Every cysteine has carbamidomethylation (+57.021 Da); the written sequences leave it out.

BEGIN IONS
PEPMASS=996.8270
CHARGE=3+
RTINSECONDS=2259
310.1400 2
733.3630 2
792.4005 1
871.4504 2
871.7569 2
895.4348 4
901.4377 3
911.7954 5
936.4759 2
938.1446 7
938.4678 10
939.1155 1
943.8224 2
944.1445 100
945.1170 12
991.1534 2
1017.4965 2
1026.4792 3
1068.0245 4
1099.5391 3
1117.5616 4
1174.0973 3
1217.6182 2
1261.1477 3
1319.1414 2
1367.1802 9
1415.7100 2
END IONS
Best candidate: GTPPDSSLVTYELHSRPEQDKFSQAAK, 90%
Formula: C130H202N36O45 | Mass error: -1.1 ppm | Organism: Homo sapiens
Ions assigned:
ion	m/z
y15^2	871.4504
y17^2	1017.4965
y18^2	1068.0245
y19^2	1117.5616
y20^2	1174.0973
y21^2	1217.6182
y22^2	1261.1477
y24^2	1367.1802
y25^2	1415.7100
precursor-17^3	991.1534

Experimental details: The sample was sourced from Homo sapiens. Fragmentation used: HCD.